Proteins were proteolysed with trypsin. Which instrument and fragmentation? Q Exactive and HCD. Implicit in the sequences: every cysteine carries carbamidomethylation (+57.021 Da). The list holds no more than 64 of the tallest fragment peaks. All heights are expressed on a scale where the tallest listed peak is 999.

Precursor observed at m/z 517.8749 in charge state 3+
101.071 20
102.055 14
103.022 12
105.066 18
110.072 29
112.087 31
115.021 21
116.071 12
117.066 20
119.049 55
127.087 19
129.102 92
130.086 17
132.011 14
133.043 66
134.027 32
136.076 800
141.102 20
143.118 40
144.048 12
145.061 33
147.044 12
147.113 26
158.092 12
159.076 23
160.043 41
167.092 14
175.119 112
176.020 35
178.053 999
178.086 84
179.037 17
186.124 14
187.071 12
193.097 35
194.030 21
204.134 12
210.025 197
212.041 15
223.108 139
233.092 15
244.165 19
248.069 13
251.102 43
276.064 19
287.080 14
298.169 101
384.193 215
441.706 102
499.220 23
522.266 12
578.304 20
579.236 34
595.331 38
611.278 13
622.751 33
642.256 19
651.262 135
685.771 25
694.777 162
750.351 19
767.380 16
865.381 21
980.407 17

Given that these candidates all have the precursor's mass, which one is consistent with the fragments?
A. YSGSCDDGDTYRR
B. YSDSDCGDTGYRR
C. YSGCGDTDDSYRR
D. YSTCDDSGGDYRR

Option A: YSGSCDDGDTYRR. Match counts for b and y ions: 12 for A, 6 for B, 5 for C and 4 for D.

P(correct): 0.99
Explained peaks: immonium R-NH3 112.087, int. SG-CO 117.066, immonium C(cam) 133.043, immonium Y 136.076, int. SG 145.061, y1-NH3 158.092, y1 175.119, a2 223.108, b2-H2O 233.092, int. SC 248.069, b2 251.102, int. CD 276.064, y4 2+ 298.169, y6 2+ 384.193, y7 2+ 441.706, y8 2+ 499.220, y4-NH3 578.304, y9 2+ 579.236, y4 595.331, y10 2+ 622.751, y11-H2O 2+ 642.256, y11 2+ 651.262, y12-H2O 2+ 685.771, y12 2+ 694.777, y6-NH3 750.351, y6 767.380, y7-NH3 865.381, y8-NH3 980.407